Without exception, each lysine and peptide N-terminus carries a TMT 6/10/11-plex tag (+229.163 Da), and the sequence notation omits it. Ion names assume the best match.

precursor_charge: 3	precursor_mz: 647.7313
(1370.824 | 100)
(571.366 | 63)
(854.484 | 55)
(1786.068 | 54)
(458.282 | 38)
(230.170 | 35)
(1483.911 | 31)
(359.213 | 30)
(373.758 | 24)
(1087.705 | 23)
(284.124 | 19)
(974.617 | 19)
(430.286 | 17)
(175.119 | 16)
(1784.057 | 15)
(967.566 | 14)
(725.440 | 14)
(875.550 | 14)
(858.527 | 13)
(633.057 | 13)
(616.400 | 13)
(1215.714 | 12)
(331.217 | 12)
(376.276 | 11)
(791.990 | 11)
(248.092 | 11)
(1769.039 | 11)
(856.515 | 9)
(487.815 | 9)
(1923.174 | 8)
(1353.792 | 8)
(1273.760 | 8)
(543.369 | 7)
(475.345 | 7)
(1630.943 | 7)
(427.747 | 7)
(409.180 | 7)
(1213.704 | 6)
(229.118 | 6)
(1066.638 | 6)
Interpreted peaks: y1 at 175.119, y4++ at 373.758, y5 at 875.550, y6 at 974.617, y6++ at 487.815, y7 at 1087.705, y9 at 1273.760, y10 at 1370.824, y11 at 1483.911, y12++ at 791.990, b1 at 359.213, b2 at 458.282, b3 at 571.366, b5 at 725.440, b6 at 854.484, b7 at 967.566, b8 at 1066.638, y3-NH3 at 616.400, y5-NH3 at 858.527, y10-NH3 at 1353.792, a1 at 331.217, a2 at 430.286, a3 at 543.369, internal VE at 229.118, internal PGE at 284.124, cleaved tag at 230.170
Best candidate: EVLPGEIVEITKR
Confidence in the match: very strong
Modifications: only the fixed ones | Precursor error: +0.4 ppm | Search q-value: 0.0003 | Neutral mass: 1940.172 Da

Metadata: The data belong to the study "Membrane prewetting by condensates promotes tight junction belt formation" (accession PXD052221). Species: Canis lupus familiaris. Conditions of this sample: strain: MDCK-II. Digestion: trypsin. Instrument of acquisition: Orbitrap Fusion Lumos.